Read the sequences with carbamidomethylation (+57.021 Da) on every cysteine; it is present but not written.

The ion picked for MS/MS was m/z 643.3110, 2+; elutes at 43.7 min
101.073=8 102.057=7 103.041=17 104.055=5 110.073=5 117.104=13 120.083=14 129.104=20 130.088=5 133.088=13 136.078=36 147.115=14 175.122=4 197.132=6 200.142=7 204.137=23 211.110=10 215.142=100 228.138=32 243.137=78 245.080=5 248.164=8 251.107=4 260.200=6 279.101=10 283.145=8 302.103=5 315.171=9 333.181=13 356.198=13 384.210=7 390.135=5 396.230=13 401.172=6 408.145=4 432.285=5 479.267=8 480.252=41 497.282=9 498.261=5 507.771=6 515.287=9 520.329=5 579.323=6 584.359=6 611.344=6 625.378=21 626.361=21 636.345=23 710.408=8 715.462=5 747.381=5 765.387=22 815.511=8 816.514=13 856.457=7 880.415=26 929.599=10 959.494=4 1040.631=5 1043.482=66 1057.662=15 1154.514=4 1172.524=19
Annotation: 147.115: y1 +K | 204.137: y2 +G | 333.181: y3 +E | 480.252: y4 +F | 579.323: y5 +V | 636.345: y6 +G | 765.387: y7 +E | 880.415: y8 +D | 1043.482: y9 +Y | 1172.524: y10 +E | 243.137: b2 +IE | 129.104: y1-H2O | 130.088: y1-NH3 | 315.171: y3-H2O | 747.381: y7-H2O | 1154.514: y10-H2O | 215.142: a2 | 245.080: int. DE | 251.107: int. YD-CO | 279.101: int. YD | 302.103: int. DEG | 390.135: int. EYD-H2O | 401.172: int. DEGV | 408.145: int. EYD | 102.057: imm E | 120.083: imm F | 136.078: imm Y
Ranked matches: {"IEYDEGVFEGK": "almost certain"}
Modifications: none | Molecular formula: C58H84N12O21 | Theoretical neutral mass: 1284.5874 Da | Error: +15.6 ppm | Explained intensity: 62% | Backbone bonds with an ion: 10 of 10 | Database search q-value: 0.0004 | Residues whose order the peaks leave open: none

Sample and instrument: Experimental condition: material: bacterial cells; medium: meat simulation medium; time: exponential growth phase. Proteolysis was carried out with trypsin. MS2 spectra: HCD, acquired on Q Exactive HF-X.